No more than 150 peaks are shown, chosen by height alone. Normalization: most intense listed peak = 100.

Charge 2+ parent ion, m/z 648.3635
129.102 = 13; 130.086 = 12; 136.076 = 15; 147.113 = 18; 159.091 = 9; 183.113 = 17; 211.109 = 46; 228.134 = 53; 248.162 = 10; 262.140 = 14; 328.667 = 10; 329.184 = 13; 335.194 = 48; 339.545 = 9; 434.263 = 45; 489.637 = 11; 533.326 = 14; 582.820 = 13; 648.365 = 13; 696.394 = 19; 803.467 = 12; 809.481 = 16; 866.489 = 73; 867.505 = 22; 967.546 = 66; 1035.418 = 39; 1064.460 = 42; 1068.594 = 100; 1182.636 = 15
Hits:
#1 LNTTGLYVVSTK	0.99
Mods: none; Formula: C58H98N14O19; Theoretical neutral mass: 1294.7133 Da; Precursor error: -0.6 ppm; Explained intensity: 76%; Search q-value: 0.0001; Order not fixed by the main ion series: none
Annotated peaks: 147.113 y1, 248.162 y2, 335.194 y3, 434.263 y4, 533.326 y5, 696.394 y6, 809.481 y7, 866.489 y8, 967.546 y9, 1068.594 y10, 1182.636 y11, 228.134 b2, 329.184 b3, 129.102 y1-H2O, 130.086 y1-NH3, 582.820 y11-H2O++, 211.109 b2-NH3, 648.365 precursor++, 136.076 imm. Y

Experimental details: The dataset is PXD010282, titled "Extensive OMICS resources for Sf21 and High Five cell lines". Species in the dataset: Spodoptera frugiperda and Trichoplusia ni. Sample conditions: strain: High Five; material: cells; extract: tryptic peptides, high pH reversed-phase prefractionated; method: MaxQuant Andromeda peak list, HCD FTMS. Digestion enzyme: trypsin. Fragment peaks have been charge-reduced to 1+ wherever their charge could be determined.